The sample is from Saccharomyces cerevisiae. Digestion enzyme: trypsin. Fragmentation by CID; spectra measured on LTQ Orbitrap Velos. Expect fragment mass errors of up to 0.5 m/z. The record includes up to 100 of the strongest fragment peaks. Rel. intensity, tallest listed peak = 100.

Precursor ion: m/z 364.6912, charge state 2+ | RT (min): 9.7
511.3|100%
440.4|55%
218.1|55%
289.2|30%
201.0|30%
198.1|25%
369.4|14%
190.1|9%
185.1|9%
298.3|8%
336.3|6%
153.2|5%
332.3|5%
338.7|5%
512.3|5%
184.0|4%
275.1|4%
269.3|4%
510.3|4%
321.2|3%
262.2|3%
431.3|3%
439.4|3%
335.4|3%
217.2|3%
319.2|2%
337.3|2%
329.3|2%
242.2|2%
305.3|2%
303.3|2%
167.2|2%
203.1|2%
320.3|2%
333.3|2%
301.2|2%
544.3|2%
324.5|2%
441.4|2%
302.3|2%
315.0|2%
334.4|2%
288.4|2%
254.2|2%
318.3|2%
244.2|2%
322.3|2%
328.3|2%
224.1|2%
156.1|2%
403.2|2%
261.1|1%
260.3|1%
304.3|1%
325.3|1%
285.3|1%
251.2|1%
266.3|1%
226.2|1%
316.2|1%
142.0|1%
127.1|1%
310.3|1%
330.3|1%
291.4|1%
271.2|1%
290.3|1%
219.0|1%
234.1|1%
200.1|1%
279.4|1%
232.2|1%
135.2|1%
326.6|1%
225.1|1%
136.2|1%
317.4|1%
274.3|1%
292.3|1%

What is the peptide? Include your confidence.
GC[Carbamidomethyl]AAALR[Label:13C(6)15N(4)] (very high)

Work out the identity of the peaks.
y1	185.1
y2	298.3
y3	369.4
y4	440.4
y5	511.3
b2	218.1
b3	289.2
b5	431.3
y1-H2O	167.2
a2	190.1
y4 isotope	441.4
y5 isotope	512.3

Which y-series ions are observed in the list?
y1, y2, y3, y4 and y5.